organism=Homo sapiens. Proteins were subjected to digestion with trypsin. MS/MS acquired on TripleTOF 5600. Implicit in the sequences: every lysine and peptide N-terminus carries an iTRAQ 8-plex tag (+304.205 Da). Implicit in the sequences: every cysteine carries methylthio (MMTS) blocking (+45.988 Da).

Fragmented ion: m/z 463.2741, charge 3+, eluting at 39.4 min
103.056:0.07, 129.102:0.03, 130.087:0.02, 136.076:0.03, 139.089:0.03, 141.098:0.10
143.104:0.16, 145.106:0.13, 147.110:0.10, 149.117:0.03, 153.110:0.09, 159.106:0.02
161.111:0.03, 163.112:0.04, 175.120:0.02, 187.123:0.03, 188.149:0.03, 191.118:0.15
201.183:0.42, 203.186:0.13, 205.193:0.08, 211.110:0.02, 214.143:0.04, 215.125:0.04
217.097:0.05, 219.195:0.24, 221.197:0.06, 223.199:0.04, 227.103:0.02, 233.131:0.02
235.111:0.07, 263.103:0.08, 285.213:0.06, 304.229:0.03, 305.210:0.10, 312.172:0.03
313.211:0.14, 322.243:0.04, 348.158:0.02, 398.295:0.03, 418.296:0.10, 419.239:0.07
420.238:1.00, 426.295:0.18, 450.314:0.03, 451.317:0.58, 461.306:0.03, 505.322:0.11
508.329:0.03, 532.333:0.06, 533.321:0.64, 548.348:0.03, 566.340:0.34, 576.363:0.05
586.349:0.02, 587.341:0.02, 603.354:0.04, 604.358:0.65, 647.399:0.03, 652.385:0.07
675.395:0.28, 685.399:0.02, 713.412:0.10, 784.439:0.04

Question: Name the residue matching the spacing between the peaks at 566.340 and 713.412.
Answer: The spacing comes out at 147.072. That corresponds to phenylalanine (F), residue mass 147.068.

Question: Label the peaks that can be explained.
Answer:
| m/z | ion |
|---|---|
| 263.103 | FD internal |
| 305.210 | tag ion |
| 419.239 | y5-18^2 |
| 420.238 | b1 |
| 451.317 | y1 |
| 505.322 | a2 |
| 533.321 | b2 |
| 566.340 | y2 |
| 576.363 | a3 |
| 586.349 | b3-18 |
| 604.358 | b3 |
| 647.399 | a4 |
| 675.395 | b4 |
| 713.412 | y3 |
| 784.439 | y4 |

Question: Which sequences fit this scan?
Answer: DLAAFDK
Probability correct: 99%

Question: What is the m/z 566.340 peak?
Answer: m/z 566.340 represents y2, namely the last 2 residues (DK), charge 1+.